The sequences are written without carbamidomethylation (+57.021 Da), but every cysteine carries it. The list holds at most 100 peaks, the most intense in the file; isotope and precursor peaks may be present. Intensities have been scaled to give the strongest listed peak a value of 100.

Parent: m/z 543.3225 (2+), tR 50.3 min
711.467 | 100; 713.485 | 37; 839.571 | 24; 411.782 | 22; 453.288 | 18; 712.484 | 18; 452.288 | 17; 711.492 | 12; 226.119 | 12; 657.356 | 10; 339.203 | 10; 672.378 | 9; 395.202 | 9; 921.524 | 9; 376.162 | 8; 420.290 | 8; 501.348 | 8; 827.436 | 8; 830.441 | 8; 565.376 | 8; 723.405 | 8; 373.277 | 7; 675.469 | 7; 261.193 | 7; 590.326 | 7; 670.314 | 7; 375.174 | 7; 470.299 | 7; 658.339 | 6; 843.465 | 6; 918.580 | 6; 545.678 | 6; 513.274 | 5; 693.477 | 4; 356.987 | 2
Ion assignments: 373.277 is y(3) +ILK | 501.348 is y(5) +AG | 711.467 is y(7) +PL | 839.571 is y(8) +K | 420.290 is y(8)(2+) | 375.174 is b(3) +MDK | 411.782 is y(8)-NH3(2+) | 921.524 is b(9)-H2O | 339.203 is internal PLAG | 452.288 is internal PLAGI
Peptide call: MDKPLAGILK
Probability correct: 0.90
Modifications: none; Mass error: -0.9 ppm; Backbone bonds with an ion: 4 of 9; Observed mass: 1084.630 Da

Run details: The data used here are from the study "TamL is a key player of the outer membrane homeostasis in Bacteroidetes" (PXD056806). The sample was taken from Flavobacterium johnsoniae. Conditions of this sample: medium: CYE medium. Enzymatic digestion was performed using trypsin. The mass spectrometer was timsTOF Pro.